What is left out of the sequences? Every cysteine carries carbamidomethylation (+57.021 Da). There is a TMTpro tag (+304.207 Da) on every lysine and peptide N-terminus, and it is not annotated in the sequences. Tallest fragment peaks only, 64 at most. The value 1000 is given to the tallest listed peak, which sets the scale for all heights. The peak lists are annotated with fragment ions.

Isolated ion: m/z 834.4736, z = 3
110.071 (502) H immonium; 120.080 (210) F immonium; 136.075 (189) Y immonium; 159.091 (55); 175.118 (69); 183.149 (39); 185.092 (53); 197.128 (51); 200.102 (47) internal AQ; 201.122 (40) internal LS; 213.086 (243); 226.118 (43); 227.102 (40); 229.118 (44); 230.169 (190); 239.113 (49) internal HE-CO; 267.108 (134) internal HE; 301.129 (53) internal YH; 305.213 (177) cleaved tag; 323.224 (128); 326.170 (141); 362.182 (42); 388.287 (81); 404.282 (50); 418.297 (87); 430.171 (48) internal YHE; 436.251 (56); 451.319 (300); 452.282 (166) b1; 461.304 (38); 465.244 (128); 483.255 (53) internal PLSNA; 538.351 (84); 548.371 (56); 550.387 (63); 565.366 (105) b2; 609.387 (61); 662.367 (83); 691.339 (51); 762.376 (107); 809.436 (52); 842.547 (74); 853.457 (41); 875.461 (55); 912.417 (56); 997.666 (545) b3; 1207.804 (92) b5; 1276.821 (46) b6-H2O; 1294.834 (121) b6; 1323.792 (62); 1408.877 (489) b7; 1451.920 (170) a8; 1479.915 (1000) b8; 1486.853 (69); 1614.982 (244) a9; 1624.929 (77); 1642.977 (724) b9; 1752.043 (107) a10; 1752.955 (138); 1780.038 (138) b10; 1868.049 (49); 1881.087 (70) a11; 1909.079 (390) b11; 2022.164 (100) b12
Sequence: FIKPLSNAYHELAQVY - almost certain, 99%
Formula: C106[13C]14H183N23[15N]4O30
Theoretical neutral mass: 2500.3975 Da
Mass error: +0.6 ppm
Bond coverage: 11 of 15
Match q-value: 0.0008
Residues whose order the peaks leave open: P4-L5, A13-Y16

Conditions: Species of origin: Mus musculus. Recorded for this sample: material: chondrocytes; extract: total protein (unenriched); fraction: 10. The digestion used trypsin. Note that the instrument was Orbitrap Fusion Lumos.